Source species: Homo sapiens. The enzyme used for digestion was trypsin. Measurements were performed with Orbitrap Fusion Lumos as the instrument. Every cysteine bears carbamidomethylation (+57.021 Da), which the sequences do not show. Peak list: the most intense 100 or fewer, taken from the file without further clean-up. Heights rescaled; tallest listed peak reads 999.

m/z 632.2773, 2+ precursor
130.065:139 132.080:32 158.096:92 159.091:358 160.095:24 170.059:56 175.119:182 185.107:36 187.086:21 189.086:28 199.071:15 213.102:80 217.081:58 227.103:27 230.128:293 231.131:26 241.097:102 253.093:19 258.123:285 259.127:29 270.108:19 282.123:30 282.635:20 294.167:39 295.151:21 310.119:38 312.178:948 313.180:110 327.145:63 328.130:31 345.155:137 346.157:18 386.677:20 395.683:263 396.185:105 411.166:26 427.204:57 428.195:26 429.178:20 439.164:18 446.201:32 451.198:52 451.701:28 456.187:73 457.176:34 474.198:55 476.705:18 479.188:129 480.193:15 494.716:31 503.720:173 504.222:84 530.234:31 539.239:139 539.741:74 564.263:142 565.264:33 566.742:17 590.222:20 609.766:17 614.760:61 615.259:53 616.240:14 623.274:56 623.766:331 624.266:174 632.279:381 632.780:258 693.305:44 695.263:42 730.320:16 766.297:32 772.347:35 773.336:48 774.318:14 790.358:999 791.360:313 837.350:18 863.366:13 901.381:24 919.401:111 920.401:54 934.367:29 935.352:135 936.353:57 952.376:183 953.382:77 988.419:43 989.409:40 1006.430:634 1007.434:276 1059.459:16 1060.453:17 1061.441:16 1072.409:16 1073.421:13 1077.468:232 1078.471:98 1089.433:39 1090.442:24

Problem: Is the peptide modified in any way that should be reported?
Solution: No, none to report.

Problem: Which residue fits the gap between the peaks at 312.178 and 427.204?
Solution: The gap is 115.026, which matches aspartate (D), residue mass 115.027.

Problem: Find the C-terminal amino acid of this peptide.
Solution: Arginine, written R.

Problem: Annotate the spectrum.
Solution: 175.119 -> y1 +R | 312.178 -> y2 +H | 427.204 -> y3 +D | 564.263 -> y4 +H | 693.305 -> y5 +E | 790.358 -> y6 +P | 395.683 -> y6^2 | 919.401 -> y7 +E | 1006.430 -> y8 +S | 503.720 -> y8^2 | 1077.468 -> y9 +A | 539.239 -> y9^2 | 258.123 -> b2 +WA | 345.155 -> b3 +S | 474.198 -> b4 +E | 837.350 -> b7 +PEH | 952.376 -> b8 +D | 1089.433 -> b9 +H | 294.167 -> y2-H2O | 295.151 -> y2-NH3 | 772.347 -> y6-H2O | 773.336 -> y6-NH3 | 386.677 -> y6-H2O^2 | 451.198 -> y7-H2O^2 | 988.419 -> y8-H2O | 989.409 -> y8-NH3 | 494.716 -> y8-H2O^2 | 1059.459 -> y9-H2O | 530.234 -> y9-H2O^2 | 327.145 -> b3-H2O | 456.187 -> b4-H2O | 934.367 -> b8-H2O | 230.128 -> a2 | 446.201 -> a4 | 1061.441 -> a9 | 623.274 -> parent-H2O^2 | 623.766 -> parent-NH3^2 | 632.279 -> parent^2 | 189.086 -> int SE-CO | 199.071 -> int SE-H2O | 217.081 -> int SE | 227.103 -> int EP | 253.093 -> int HD | 479.188 -> int PEHD | 159.091 -> immonium W | 160.095 -> immonium W 13C | 231.131 -> a2 13C | 259.127 -> b2 13C | 313.180 -> y2 13C | 346.157 -> b3 13C | 396.185 -> y6^2 13C | 451.701 -> y7-H2O^2 13C | 480.193 -> int PEHD 13C | 504.222 -> y8^2 13C | 539.741 -> y9^2 13C | 565.264 -> y4 13C | 624.266 -> parent-NH3^2 13C | 632.780 -> parent^2 13C | 791.360 -> y6 13C | 920.401 -> y7 13C | 953.382 -> b8 13C | 1007.434 -> y8 13C | 1060.453 -> y9-H2O 13C | 1078.471 -> y9 13C | 1090.442 -> b9 13C

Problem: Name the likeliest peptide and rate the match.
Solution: WASEPEHDHR, probability 0.99

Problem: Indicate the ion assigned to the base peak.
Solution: The signal at m/z 790.358 is annotated y6: the last 6 residues (PEHDHR), charge 1+.

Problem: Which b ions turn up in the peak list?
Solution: b2, b3, b4, b7, b8 and b9.

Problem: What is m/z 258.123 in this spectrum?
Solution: What appears at m/z 258.123 is b2, namely the first 2 residues (WA), charge 1+.

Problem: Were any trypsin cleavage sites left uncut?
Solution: Zero.